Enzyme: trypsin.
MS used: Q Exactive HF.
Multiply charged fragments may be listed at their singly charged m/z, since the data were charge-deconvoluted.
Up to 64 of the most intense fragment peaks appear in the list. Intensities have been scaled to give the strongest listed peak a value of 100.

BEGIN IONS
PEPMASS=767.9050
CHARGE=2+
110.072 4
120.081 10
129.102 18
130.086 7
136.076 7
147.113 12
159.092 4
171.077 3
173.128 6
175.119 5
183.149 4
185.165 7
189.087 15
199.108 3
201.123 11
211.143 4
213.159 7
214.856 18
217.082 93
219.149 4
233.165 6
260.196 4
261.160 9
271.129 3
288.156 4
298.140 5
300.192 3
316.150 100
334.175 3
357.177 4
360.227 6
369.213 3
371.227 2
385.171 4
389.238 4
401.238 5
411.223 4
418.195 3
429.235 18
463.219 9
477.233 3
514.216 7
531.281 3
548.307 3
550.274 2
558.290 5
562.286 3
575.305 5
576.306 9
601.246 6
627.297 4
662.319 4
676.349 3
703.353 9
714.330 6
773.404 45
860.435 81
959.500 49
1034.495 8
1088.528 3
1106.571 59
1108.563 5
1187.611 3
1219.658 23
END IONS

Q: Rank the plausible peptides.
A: SEVIFVSPTGEEIK (very high, 99%)

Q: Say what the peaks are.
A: 147.113 -> y1+ +K; 260.196 -> y2+ +I; 389.238 -> y3+ +E; 575.305 -> y5+ +GE; 676.349 -> y6+ +T; 773.404 -> y7+ +P; 860.435 -> y8+ +S; 959.500 -> y9+ +V; 1106.571 -> y10+ +F; 1219.658 -> y11+ +I; 217.082 -> b2+ +SE; 316.150 -> b3+ +V; 429.235 -> b4+ +I; 576.306 -> b5+ +F; 129.102 -> y1-H2O+; 130.086 -> y1-NH3+; 371.227 -> y3-H2O+; 298.140 -> b3-H2O+; 411.223 -> b4-H2O+; 558.290 -> b5-H2O+; 189.087 -> a2+; 288.156 -> a3+; 401.238 -> a4+; 548.307 -> a5+; 185.165 -> VI-CO internal; 199.108 -> PT internal; 213.159 -> VI internal; 233.165 -> IF-CO internal; 261.160 -> IF internal; 334.175 -> FVS internal; 360.227 -> VIF internal; 385.171 -> PTGE internal; 514.216 -> PTGEE internal; 627.297 -> PTGEEI internal; 120.081 -> imm(F)

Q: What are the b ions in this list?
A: b2, b3, b4 and b5.

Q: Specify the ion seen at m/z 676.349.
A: The annotation at m/z 676.349 is y6+, which stands for the last 6 residues (TGEEIK), charge 1+.